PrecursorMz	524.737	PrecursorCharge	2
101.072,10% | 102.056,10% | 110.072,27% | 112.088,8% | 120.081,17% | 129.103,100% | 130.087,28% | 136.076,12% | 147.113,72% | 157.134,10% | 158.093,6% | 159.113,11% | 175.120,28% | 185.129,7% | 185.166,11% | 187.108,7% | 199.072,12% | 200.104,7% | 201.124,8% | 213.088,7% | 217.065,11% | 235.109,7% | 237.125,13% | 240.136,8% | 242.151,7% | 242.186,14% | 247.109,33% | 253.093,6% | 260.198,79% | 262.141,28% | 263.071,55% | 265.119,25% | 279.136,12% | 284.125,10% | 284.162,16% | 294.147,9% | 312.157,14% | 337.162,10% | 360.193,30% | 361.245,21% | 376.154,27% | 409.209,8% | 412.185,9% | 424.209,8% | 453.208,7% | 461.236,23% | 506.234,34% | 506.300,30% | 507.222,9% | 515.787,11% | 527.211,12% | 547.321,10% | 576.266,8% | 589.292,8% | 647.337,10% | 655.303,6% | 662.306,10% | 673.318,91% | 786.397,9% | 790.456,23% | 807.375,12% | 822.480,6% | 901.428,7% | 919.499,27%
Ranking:
1) M[Oxidation]DLPDAQDK 99%
Cleavages seen: 7 of 8; Protein: GTP-binding protein 10 (GTPBP10, A4D1E9); Position in protein: 280-288; Protein's organism: Homo sapiens; Measured neutral mass: 1047.459 Da
Assigned peaks:
101.072  immonium Q
129.103  y1-H2O
130.087  y1-NH3
147.113  y1
199.072  b2-CH4SO
262.141  y2
263.071  b2
284.125  int(PDA)
312.157  b3-CH4SO
337.162  y6^2+
376.154  b3
409.209  b4-CH4SO
412.185  int(PDAQ)
461.236  y4
527.211  int(PDAQD)
576.266  y5
655.303  y6-H2O
673.318  y6
786.397  y7
901.428  y8

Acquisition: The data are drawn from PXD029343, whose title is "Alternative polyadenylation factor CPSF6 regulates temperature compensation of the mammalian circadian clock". Taxonomy: Homo sapiens. Sample details: strain: U-2 OS; material: cells. The proteins underwent trypsin digestion. Instrument: Q Exactive HF (fragmentation by HCD).